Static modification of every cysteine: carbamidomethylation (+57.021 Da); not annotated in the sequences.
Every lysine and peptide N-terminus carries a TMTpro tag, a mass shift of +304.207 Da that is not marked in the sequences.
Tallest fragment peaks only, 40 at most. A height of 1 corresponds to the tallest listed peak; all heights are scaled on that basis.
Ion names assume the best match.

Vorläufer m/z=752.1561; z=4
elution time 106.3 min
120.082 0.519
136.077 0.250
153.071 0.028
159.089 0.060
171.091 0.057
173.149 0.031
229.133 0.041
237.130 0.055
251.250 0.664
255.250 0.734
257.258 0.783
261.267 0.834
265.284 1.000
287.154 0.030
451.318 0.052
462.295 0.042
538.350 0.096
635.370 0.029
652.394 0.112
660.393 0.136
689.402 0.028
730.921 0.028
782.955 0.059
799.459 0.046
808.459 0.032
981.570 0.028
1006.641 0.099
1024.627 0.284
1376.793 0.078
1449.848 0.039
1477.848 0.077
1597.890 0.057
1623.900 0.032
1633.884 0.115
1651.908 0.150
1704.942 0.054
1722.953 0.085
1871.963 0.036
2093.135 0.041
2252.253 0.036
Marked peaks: [(451.318, "y1"), (538.350, "y2"), (652.394, "y3"), (799.459, "y4"), (462.295, "b3 2+"), (1024.627, "b4"), (660.393, "b7 2+"), (1376.793, "b8"), (1477.848, "b9"), (782.955, "b10 2+"), (1651.908, "b11"), (1722.953, "b12"), (635.370, "y3-NH3"), (730.921, "b9-NH3 2+"), (1633.884, "b11-H2O"), (1704.942, "b12-H2O"), (1449.848, "a9"), (120.082, "Imm-F"), (136.077, "Imm-Y")]
Likeliest peptide: KGETPPTGTSSAFSSYFNSK
Probability correct: 0.99
Next best: none close
Matched intensity: 32%
Cleavages seen: 12 of 19
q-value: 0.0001
Order not fixed by the main ion series: K1-E3, P5-T7, F13-Y16

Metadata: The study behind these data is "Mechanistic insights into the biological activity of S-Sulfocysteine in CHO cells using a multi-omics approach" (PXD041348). This sample is of Cricetulus griseus origin. Sample details: run type: fraction series; strain: CHO-K1 GS; material: cells; extract: tryptic peptides, high pH reversed-phase fraction; fraction: fraction 4. Digested with trypsin. Data acquired on timsTOF Pro.